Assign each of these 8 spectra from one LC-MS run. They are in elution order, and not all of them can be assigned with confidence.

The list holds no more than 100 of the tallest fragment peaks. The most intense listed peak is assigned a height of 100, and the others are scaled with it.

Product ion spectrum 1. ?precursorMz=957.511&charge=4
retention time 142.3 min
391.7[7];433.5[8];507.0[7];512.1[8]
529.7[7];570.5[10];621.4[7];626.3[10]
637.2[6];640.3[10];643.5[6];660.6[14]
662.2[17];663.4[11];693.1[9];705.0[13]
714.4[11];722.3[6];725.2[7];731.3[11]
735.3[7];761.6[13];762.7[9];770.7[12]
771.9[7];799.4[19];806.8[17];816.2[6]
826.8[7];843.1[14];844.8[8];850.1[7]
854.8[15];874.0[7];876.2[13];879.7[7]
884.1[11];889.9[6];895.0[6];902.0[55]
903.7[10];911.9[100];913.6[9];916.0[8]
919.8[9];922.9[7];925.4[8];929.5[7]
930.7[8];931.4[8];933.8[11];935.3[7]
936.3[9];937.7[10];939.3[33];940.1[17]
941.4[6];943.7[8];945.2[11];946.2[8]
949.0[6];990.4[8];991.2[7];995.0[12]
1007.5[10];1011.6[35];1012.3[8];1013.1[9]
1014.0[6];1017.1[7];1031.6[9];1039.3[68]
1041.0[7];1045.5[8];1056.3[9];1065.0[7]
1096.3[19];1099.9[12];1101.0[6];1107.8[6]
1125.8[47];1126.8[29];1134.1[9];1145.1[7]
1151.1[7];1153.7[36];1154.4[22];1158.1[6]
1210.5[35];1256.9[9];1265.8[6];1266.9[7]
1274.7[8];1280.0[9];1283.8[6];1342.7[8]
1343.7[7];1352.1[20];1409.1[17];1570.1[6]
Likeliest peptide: [+229.1629]-VIGANDIVNPDALDNPASPIANM[+15.9949]PVIHAWEAK[+229.1629] - 0.99
Modifications: a TMT 6/10/11-plex tag on the N-terminus, oxidation on M23 and a TMT 6/10/11-plex tag on K32 | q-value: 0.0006
Annotated peaks: 1280.0 -> y9 | 806.8 -> y12 2+ | 911.9 -> y14 2+ | 1039.3 -> y17 2+ | 693.1 -> y17 3+ | 1096.3 -> y18 2+ | 731.3 -> y18 3+ | 1153.7 -> y19 2+ | 1210.5 -> y20 2+ | 1352.1 -> y23 2+ | 570.5 -> b4 | 799.4 -> b6 | 1011.6 -> b8 | 1125.8 -> b9 | 1274.7 -> b23 2+ | 1342.7 -> y23-H2O 2+ | 1107.8 -> b9-H2O | 1099.9 -> b20-H2O 2+ | 1409.1 -> y24 2+ or b12 | 1126.8 -> b9 iso1

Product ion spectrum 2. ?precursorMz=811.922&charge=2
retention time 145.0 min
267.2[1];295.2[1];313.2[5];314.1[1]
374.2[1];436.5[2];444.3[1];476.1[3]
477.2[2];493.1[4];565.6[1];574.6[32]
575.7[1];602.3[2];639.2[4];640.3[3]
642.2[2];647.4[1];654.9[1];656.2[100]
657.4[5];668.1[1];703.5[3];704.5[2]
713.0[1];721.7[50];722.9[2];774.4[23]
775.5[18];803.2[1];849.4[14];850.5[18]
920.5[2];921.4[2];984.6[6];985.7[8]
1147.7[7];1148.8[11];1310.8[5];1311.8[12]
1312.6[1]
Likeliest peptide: [+229.1629]-TISATAPIYYMY - 0.99
Modifications: a TMT 6/10/11-plex tag on the N-terminus | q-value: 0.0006
Annotated peaks: 313.2 -> y2 | 476.1 -> y3 | 639.2 -> y4 | 849.4 -> y6 | 444.3 -> b2 | 602.3 -> b4 | 703.5 -> b5 | 774.4 -> b6 | 984.6 -> b8 | 1147.7 -> b9 | 1310.8 -> b10 | 704.5 -> b5 iso1

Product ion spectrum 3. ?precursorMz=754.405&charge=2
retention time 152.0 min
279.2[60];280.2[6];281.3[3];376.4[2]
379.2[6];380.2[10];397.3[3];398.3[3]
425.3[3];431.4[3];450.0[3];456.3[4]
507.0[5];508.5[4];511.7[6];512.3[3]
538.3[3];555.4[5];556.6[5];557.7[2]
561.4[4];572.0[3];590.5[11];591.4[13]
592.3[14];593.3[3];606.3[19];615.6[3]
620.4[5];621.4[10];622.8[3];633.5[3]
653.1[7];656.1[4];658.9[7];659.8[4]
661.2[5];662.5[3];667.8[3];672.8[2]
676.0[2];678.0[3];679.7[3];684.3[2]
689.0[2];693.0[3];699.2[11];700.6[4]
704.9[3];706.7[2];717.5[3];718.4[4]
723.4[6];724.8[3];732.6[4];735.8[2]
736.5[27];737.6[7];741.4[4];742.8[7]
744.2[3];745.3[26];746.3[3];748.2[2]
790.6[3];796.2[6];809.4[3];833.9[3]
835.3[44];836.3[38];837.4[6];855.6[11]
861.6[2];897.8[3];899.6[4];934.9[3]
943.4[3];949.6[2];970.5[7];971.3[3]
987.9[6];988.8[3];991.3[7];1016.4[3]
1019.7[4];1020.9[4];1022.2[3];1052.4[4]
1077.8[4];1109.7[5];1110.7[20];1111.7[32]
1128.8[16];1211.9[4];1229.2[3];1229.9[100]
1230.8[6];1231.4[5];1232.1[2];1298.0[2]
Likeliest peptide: [+229.1629]-IIGWGVDGTTPY - 0.95
Modifications: a TMT 6/10/11-plex tag on the N-terminus | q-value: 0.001
Annotated peaks: 279.2 -> y2 | 380.2 -> y3 | 538.3 -> y5 | 809.4 -> y8 | 1052.4 -> y10 | 456.3 -> b2 | 699.2 -> b4 | 855.6 -> b6 | 970.5 -> b7 | 1128.8 -> b9 | 1229.9 -> b10 | 1110.7 -> b9-H2O | 745.3 -> precursor-H2O 2+ | 971.3 -> b7 iso1 | 1230.8 -> b10 iso1

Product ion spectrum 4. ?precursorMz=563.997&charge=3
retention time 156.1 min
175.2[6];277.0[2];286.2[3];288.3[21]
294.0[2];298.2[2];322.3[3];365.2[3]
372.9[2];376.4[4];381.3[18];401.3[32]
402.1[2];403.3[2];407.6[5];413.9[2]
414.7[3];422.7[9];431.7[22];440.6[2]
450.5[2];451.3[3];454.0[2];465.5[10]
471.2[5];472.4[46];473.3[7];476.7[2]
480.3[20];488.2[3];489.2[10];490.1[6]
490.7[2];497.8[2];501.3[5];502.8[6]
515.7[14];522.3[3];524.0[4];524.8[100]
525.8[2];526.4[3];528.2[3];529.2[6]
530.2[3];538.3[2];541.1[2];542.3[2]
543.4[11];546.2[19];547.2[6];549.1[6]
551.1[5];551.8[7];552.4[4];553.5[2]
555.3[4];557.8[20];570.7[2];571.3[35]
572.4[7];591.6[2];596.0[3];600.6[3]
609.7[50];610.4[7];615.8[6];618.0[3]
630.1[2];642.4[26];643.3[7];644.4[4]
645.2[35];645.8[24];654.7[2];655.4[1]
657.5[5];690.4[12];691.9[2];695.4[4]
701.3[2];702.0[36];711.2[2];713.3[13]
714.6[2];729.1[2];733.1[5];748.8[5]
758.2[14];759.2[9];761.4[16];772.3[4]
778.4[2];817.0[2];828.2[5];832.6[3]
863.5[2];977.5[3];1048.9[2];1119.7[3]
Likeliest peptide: [+229.1629]-ALQ[+0.9840]FATDAAVAILR - 0.95
Modifications: a TMT 6/10/11-plex tag on the N-terminus and deamidation on Q3 | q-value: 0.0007
Annotated peaks: 175.2 -> y1 | 288.3 -> y2 | 401.3 -> y3 | 472.4 -> y4 | 571.3 -> y5 | 642.4 -> y6 | 713.3 -> y7 | 414.7 -> y8 2+ | 465.5 -> y9 2+ | 543.4 -> b3 | 690.4 -> b4 | 761.4 -> b5 | 381.3 -> b5 2+ | 431.7 -> b6 2+ | 977.5 -> b7 | 489.2 -> b7 2+ | 524.8 -> b8 2+ | 609.7 -> b10 2+ | 645.2 -> b11 2+ | 702.0 -> b12 2+ | 758.2 -> b13 2+ | 480.3 -> b7-H2O 2+ | 515.7 -> b8-H2O 2+ | 402.1 -> y3 iso1 | 473.3 -> y4 iso1 | 572.4 -> y5 iso1 | 643.3 -> y6 iso1

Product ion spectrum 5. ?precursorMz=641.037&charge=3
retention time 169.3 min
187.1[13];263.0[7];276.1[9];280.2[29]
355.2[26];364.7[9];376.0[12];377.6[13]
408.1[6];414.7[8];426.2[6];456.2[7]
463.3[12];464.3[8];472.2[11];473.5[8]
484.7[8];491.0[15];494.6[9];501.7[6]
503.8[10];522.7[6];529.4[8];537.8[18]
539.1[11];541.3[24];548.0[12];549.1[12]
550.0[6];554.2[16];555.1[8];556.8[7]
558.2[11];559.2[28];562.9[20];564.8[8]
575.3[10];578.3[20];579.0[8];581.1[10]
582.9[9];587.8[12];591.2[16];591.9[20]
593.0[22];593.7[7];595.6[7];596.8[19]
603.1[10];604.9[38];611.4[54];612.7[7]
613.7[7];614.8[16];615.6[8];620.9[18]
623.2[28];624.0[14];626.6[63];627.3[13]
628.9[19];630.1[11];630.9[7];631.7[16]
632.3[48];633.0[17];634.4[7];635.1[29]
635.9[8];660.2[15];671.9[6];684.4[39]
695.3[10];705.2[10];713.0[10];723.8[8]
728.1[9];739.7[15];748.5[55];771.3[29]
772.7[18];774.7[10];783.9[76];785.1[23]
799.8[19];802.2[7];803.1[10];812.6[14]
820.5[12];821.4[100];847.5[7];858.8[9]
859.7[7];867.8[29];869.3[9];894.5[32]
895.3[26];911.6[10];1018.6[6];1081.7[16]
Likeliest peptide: [+229.1629]-VALDIVAGLTQGGAAPAPA - 0.85 / anything else - 0.15
Modifications: a TMT 6/10/11-plex tag on the N-terminus | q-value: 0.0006
Annotated peaks: 187.1 -> y2 | 355.2 -> y4 | 426.2 -> y5 | 554.2 -> y7 | 611.4 -> y8 | 911.6 -> b7 | 1081.7 -> b9 | 591.9 -> b10 2+ | 684.4 -> b12 2+ | 713.0 -> b13 2+ | 748.5 -> b14 2+ | 783.9 -> b15 2+

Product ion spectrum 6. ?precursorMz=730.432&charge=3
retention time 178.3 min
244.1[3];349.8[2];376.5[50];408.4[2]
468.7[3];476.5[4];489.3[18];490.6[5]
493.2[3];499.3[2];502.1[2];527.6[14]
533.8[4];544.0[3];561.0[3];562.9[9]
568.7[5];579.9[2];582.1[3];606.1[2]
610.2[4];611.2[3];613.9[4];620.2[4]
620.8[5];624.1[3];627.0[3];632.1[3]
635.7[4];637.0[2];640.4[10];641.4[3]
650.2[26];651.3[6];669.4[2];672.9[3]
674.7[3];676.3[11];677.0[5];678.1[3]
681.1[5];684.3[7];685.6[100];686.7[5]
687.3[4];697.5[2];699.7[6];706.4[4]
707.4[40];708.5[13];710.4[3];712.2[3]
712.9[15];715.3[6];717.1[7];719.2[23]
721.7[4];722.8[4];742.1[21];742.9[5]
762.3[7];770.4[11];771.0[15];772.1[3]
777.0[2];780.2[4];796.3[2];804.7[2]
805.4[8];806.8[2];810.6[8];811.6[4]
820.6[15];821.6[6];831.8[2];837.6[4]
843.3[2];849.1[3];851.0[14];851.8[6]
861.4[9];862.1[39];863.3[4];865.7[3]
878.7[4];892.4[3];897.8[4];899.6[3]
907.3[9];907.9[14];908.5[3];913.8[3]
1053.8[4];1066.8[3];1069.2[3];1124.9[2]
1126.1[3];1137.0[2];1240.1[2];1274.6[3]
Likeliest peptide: no confident match

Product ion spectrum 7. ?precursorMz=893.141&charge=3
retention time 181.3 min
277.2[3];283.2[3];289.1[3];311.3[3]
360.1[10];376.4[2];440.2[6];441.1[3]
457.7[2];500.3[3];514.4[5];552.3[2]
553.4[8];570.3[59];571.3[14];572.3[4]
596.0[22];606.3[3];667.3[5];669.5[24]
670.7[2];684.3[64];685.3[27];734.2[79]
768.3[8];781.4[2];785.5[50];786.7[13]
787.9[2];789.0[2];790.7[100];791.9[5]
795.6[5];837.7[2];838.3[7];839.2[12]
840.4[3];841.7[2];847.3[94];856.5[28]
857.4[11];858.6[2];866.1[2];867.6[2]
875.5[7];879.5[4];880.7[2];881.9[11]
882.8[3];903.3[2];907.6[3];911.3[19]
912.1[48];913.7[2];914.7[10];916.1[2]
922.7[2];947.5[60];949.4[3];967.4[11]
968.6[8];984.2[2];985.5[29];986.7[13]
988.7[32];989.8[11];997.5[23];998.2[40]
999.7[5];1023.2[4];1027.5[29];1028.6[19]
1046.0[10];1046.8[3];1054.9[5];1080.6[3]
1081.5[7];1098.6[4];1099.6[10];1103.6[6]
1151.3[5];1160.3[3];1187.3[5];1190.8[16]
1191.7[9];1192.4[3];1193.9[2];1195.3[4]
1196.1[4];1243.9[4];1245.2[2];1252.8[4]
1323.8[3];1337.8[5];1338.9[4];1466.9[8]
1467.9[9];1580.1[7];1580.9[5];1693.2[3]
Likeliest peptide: [+229.1629]-GLVDDANIYFQ[+0.9840]LLEATNPIANR - 0.98
Modifications: a TMT 6/10/11-plex tag on the N-terminus and deamidation on Q11
Annotated peaks: 289.1 -> y2 | 360.1 -> y3 | 570.3 -> y5 | 684.3 -> y6 | 785.5 -> y7 | 856.5 -> y8 | 985.5 -> y9 | 1098.6 -> y10 | 606.3 -> y11 2+ | 914.7 -> b7 | 1027.5 -> b8 | 1190.8 -> b9 | 596.0 -> b9 2+ | 1337.8 -> b10 | 669.5 -> b10 2+ | 1466.9 -> b11 | 734.2 -> b11 2+ | 790.7 -> b12 2+ | 847.3 -> b13 2+ | 911.3 -> b14 2+ | 947.5 -> b15 2+ | 997.5 -> b16 2+ | 1195.3 -> b20 2+ | 552.3 -> y5-H2O | 553.4 -> y5-NH3 | 667.3 -> y6-NH3 | 768.3 -> y7-NH3 | 967.4 -> y9-H2O | 1080.6 -> y10-H2O | 988.7 -> b16-H2O 2+ | 1046.0 -> b17-H2O 2+ or b17-NH3 2+ | 571.3 -> y5 iso1 | 685.3 -> y6 iso1 | 786.7 -> y7 iso1 | 857.4 -> y8 iso1 | 968.6 -> y9-H2O iso1 | 986.7 -> y9 iso1 | 1028.6 -> b8 iso1 | 1191.7 -> b9 iso1 | 1338.9 -> b10 iso1

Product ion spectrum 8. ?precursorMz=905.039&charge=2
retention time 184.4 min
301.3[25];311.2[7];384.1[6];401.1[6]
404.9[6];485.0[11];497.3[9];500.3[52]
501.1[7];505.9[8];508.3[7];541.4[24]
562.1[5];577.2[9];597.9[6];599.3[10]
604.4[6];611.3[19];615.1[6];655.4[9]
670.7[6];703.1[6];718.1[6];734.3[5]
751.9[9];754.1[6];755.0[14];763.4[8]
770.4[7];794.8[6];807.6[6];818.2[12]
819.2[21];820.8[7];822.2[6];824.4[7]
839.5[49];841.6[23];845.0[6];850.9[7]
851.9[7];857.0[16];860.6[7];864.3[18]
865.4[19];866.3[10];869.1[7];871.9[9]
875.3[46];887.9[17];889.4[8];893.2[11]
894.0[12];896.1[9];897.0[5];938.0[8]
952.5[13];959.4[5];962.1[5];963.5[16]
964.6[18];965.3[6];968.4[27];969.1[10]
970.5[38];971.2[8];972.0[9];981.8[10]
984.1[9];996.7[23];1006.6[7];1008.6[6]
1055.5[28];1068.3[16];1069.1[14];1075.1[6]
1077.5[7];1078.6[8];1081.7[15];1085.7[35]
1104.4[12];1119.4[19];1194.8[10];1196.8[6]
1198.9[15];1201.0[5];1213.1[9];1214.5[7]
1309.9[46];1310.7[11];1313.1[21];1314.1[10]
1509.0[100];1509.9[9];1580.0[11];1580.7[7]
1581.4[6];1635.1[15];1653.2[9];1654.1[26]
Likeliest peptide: [+229.1629]-APVNIDQ[+0.9840]LIDVILR - 0.99
Modifications: a TMT 6/10/11-plex tag on the N-terminus and deamidation on Q7 | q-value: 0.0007
Annotated peaks: 401.1 -> y3 | 500.3 -> y4 | 841.6 -> y7 | 970.5 -> y8 | 1085.7 -> y9 | 1198.9 -> y10 | 1509.0 -> y13 | 755.0 -> y13 2+ | 301.3 -> b1 | 497.3 -> b3 | 611.3 -> b4 | 839.5 -> b6 | 968.4 -> b7 | 1081.7 -> b8 | 1194.8 -> b9 | 1309.9 -> b10 | 1635.1 -> b13 | 952.5 -> y8-H2O | 896.1 -> precursor-H2O 2+ | 501.1 -> y4 iso1 | 1310.7 -> b10 iso1 | 1509.9 -> y13 iso1

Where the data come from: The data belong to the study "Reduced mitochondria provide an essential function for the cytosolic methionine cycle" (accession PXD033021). Source organism: Paratrimastix pyriformis. The study maps the subcellular proteome of the free-living anaerobic flagellate Paratrimastix pyriformis, which has reduced mitochondria, using LOPIT. Differential centrifugation fractions were TMT-labelled, pooled into one multiplex and split into high-pH reversed-phase fractions, to assign proteins to organelles including those of one-carbon folate metabolism. The sample: material: cells; tmt channels: differential centrifugation subcellular fractions (LOPIT). Proteins were proteolysed with trypsin. Instrument: Orbitrap Fusion, CID. Fragment tolerance: 0.5 m/z.